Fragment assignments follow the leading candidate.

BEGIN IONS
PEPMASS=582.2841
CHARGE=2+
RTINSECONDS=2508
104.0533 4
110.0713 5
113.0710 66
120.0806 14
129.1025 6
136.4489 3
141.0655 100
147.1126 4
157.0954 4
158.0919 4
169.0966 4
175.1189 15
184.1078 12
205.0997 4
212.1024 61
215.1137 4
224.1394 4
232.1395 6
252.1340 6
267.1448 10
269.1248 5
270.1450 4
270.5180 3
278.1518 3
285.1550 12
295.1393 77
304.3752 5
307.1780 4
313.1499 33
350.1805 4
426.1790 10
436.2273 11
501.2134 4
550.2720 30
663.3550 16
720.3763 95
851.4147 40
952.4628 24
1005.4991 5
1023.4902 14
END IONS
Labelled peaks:
141.0655 → b1
720.3763 → y7
295.1393 → b3-H2O
113.0710 → a1
212.1024 → b2
851.4147 → y8
313.1499 → b3
550.2720 → y5
952.4628 → y9
663.3550 → y6
175.1189 → y1
120.0806 → imm. F
184.1078 → a2
285.1550 → a3
436.2273 → y4
426.1790 → b4-H2O
232.1395 → y2
1005.4991 → y10-H2O
158.0919 → y1-NH3
215.1137 → y2-NH3
104.0533 → imm. M
501.2134 → b5
Candidates, best first:
* (carb)-PATMGINGFGR 80%

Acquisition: The sample under study is from Prorocentrum donghaiense. The digest was prepared with trypsin. Fragment spectra were generated by HCD and measured on Q Exactive HF.